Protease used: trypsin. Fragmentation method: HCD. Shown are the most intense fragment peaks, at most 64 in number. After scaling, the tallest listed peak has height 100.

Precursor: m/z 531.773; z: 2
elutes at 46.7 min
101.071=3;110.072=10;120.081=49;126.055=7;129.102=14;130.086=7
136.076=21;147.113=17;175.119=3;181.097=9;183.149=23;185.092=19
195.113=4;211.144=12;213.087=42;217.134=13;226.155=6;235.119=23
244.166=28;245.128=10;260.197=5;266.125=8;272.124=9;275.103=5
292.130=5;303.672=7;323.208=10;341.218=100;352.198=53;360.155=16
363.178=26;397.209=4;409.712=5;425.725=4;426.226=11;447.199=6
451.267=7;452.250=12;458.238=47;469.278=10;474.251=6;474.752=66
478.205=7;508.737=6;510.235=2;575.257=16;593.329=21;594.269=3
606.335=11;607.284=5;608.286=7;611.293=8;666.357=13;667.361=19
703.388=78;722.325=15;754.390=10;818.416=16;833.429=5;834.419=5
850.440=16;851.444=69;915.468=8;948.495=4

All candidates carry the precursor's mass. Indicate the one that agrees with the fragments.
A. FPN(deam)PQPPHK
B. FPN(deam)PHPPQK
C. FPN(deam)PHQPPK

Option C. The b and y ions that match come to 11 for A, 13 for B and 16 for C.

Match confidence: 99%
Fragment ions: 101.071 [Q immonium], 110.072 [H immonium], 120.081 [F immonium], 129.102 [y1-H2O+], 130.086 [y1-NH3+], 147.113 [y1+], 185.092 [int. PN(deam)-CO], 195.113 [int. PP], 213.087 [int. PN(deam)], 217.134 [a2+], 226.155 [y2-H2O+], 235.119 [int. PH], 244.166 [y2+], 245.128 [b2+], 266.125 [int. HQ], 303.672 [y5++], 323.208 [y3-H2O+], 341.218 [y3+], 352.198 [y6++], 360.155 [b3+], 363.178 [int. PHQ], 409.712 [y7++], 447.199 [int. PN(deam)PH], 451.267 [y4-H2O+], 452.250 [y4-NH3+], 458.238 [y8++], 469.278 [y4+], 478.205 [int. N(deam)PHQ], 575.257 [int. PN(deam)PHQ], 594.269 [b5+], 606.335 [y5+], 703.388 [y6+], 722.325 [b6+], 818.416 [y7+], 915.468 [y8+]